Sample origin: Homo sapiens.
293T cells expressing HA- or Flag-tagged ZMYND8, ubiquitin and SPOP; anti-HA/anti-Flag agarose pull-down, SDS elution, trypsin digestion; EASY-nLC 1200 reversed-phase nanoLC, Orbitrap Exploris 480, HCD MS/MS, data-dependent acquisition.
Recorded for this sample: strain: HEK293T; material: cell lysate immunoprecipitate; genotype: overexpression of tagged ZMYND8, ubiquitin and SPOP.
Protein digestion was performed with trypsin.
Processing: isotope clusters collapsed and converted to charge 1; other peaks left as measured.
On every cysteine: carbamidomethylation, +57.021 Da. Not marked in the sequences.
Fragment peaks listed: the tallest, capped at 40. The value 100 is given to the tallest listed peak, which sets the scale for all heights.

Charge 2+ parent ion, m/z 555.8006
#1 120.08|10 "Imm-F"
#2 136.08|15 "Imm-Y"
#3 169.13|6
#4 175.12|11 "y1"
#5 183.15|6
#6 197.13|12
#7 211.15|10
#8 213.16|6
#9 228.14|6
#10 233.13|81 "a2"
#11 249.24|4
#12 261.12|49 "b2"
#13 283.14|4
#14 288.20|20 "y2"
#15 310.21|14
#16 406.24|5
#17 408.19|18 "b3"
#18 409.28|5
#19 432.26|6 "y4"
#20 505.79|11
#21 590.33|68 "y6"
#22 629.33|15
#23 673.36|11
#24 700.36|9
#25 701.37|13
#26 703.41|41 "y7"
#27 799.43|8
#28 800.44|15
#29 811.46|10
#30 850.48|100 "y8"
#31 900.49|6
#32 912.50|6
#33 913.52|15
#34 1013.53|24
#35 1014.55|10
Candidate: PYFLGTGSIR
Match confidence: firm
Modifications: none
Formula: C52H79N13O14
Precursor error: -0.3 ppm
Share of listed intensity explained: 65%
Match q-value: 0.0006
Protein: Microprocessor complex subunit DGCR8 (DGCR8, Q8WYQ5)
Protein positions: 332-341
Residues whose order the peaks leave open: P1-Y2, G5-T6, G7-S8